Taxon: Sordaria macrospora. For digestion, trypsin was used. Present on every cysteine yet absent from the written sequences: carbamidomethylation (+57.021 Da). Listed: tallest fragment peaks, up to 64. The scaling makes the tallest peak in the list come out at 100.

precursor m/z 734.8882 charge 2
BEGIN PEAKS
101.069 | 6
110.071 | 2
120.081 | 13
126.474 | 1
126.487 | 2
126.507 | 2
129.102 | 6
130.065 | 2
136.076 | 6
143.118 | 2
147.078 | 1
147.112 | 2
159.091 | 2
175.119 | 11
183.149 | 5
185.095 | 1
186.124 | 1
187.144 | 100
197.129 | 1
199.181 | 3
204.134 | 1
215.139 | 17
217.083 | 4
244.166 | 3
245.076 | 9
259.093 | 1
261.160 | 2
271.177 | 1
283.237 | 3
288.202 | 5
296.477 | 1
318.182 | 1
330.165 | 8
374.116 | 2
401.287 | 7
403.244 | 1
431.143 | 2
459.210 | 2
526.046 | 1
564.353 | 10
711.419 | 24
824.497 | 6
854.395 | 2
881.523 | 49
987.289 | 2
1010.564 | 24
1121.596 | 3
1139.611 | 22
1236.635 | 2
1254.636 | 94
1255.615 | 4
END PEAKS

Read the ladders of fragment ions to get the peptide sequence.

With m/z 734.8882 and charge 2+, the precursor has a neutral mass of 1467.762 Da.

The y series goes from the C-terminus, and its starting value is water plus a proton (19.018):
y1 175.119: +156.101 = R
y2 288.202: +113.083 = L/I
y3 401.287: +113.085 = L/I
y4 564.353: +163.066 = Y
y5 711.419: +147.066 = F
y6 824.497: +113.078 = L/I
y7 881.523: +57.026 = G
y8 1010.564: +129.041 = E
y9 1139.611: +129.047 = E
y10 1254.636: +115.025 = D
Step from the final y ion to the whole peptide (MH+): 214.13 = maybe L/I + T; order not shown

b-ion ladder, read starting at the N-terminus, from a single proton (1.007):
b2 215.139: +214.132 = maybe L/I + T; order not shown
b3 330.165: +115.026 = D
b4 459.210: +129.045 = E

Partial sequence: [214.132]DEEGLFYLLR. Leu and Ile weigh the same, so both are written L.

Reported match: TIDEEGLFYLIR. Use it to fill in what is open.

214.132 Da is TI, whose residues add up to 214.132.
The peptide's calculated mass is 1467.761 Da.

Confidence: high, 99%
Peaks accounted for: 120.081 F immonium | 136.076 Y immonium | 175.119 y1 | 187.144 a2 | 197.129 b2-H2O | 215.139 b2 | 217.083 internal-DE-CO | 245.076 internal-DE | 259.093 internal-EE | 261.160 internal-LF | 271.177 y2-NH3 | 288.202 y2 | 318.182 internal-GLF | 330.165 b3 | 374.116 internal-DEE | 401.287 y3 | 431.143 internal-DEEG | 459.210 b4 | 564.353 y4 | 711.419 y5 | 824.497 y6 | 881.523 y7 | 1010.564 y8 | 1121.596 y9-H2O | 1139.611 y9 | 1236.635 y10-H2O | 1254.636 y10